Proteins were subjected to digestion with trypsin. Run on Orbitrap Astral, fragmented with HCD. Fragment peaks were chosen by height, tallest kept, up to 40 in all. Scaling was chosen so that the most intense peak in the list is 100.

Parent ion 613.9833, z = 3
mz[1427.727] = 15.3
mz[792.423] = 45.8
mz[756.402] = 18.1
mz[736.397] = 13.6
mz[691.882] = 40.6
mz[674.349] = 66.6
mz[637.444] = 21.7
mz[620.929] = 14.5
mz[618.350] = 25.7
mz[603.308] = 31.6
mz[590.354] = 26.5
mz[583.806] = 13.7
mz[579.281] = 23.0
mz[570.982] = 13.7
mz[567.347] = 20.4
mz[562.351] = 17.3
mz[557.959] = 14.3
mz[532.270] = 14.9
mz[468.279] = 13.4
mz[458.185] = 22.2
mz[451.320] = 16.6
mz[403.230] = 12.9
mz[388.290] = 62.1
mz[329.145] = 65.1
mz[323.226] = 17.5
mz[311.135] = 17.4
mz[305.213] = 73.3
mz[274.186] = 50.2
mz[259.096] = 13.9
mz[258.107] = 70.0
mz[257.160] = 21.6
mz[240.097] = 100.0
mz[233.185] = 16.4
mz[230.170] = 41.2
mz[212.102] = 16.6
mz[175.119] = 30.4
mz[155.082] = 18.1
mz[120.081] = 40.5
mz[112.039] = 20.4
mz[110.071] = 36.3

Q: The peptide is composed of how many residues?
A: Its length is 13 residues.

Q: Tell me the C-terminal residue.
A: Arginine, i.e. R.

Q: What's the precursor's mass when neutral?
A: 1838.928 Da = 3 × (m/z − 1.00728).

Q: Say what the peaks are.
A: 175.119 y1 +R; 274.186 y2 +V; 403.230 y3 +E; 532.270 y4 +E; 603.308 y5 +A; 674.349 y6 +A; 618.350 y8²⁺ +EK[+304.2071]; 691.882 y9²⁺ +F; 756.402 y10²⁺ +E; 258.107 b2 +[+42.0106]-SQ; 329.145 b3 +A; 458.185 b4 +E; 583.806 b7²⁺ +FEK[+304.2071]; 257.160 y2-NH3; 240.097 b2-H2O; 311.135 b3-H2O; 562.351 internal-EK[+304.2071]; 120.081 immonium F; 305.213 whole tag

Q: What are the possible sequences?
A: [+42.0106]-SQAEFEK[+304.2071]AAEEVR
ID confidence: near certain, 99%

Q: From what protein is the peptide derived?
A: Acyl-CoA-binding protein (DBI, P07108), residues 2 to 14.

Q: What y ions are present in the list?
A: y1, y2, y3, y4, y5, y6, y8, y9 and y10.